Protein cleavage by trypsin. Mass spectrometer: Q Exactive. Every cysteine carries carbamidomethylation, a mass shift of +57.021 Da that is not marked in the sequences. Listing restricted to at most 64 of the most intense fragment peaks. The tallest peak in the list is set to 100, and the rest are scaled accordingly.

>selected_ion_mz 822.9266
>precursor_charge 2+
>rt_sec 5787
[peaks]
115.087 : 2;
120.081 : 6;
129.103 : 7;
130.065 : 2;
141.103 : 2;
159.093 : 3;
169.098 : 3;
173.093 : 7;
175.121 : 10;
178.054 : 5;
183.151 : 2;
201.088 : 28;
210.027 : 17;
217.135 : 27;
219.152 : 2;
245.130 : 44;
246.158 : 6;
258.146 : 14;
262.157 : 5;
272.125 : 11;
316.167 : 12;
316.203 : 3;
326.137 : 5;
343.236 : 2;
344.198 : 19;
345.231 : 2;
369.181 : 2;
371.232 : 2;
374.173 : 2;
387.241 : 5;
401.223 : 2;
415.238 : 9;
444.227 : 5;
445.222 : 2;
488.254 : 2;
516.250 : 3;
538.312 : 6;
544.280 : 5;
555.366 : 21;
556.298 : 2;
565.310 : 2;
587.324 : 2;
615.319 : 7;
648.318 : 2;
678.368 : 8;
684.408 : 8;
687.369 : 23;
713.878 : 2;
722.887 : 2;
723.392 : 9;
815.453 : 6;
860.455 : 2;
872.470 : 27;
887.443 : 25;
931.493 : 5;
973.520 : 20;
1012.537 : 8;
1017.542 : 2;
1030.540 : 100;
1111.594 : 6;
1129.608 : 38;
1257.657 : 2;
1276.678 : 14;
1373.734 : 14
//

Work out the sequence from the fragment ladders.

Given a precursor m/z of 822.9266 and a charge of 2+, the neutral mass equals 1643.839 Da.

y series | from C-terminus | start H2O + H+ (19.018):
y1 175.121: +156.103 = R
y2 246.158: +71.037 = A
y3 345.231: +99.073 = V
y5 555.366: +210.135 = a mass that would fit L/I + P
y6 684.408: +129.042 = E
y7 815.453: +131.045 = M
y8 872.470: +57.017 = G
y9 973.520: +101.050 = T
y10 1030.540: +57.020 = G
y11 1129.608: +99.068 = V
y12 1276.678: +147.070 = F
y13 1373.734: +97.056 = P
Intact peptide (MH+) less the final y ion: 271.11 = a mass that would fit D + R

b series, N-terminal end first, starting from the mass of a proton (1.007):
b2 201.088: +200.081 = a mass that would fit A + E
b3 272.125: +71.037 = A
b4 369.181: +97.056 = P
b5 516.250: +147.069 = F
b6 615.319: +99.069 = V

Combined: <200.081>APFVGTGME<210.135>VAR. These steps give only the mass of each gap.

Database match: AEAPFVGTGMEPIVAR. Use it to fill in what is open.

200.081: AE, 200.080 by calculation
210.135: PI, 210.137 by calculation
Its calculated mass is 1643.834 Da, and the precursor gives 1643.839.

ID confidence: confident
Ion assignments:
* 175.121 = y_1
* 246.158 = y_2
* 345.231 = y_3
* 555.366 = y_5
* 684.408 = y_6
* 815.453 = y_7
* 872.470 = y_8
* 973.520 = y_9
* 1030.540 = y_10
* 1129.608 = y_11
* 565.310 = y_11²⁺
* 1276.678 = y_12
* 1373.734 = y_13
* 687.369 = y_13²⁺
* 722.887 = y_14²⁺
* 201.088 = b_2
* 272.125 = b_3
* 369.181 = b_4
* 516.250 = b_5
* 615.319 = b_6
* 1012.537 = y_10-H2O
* 1111.594 = y_11-H2O
* 556.298 = y_11-H2O²⁺
* 678.368 = y_13-H2O²⁺
* 713.878 = y_14-H2O²⁺
* 173.093 = a_2
* 488.254 = a_5
* 587.324 = a_6
* 141.103 = internal AP-CO
* 169.098 = internal AP
* 217.135 = internal PF-CO
* 245.130 = internal PF
* 258.146 = internal VGT
* 316.167 = internal APF
* 344.198 = internal PFV
* 401.223 = internal PFVG
* 415.238 = internal APFV
* 120.081 = imm(F)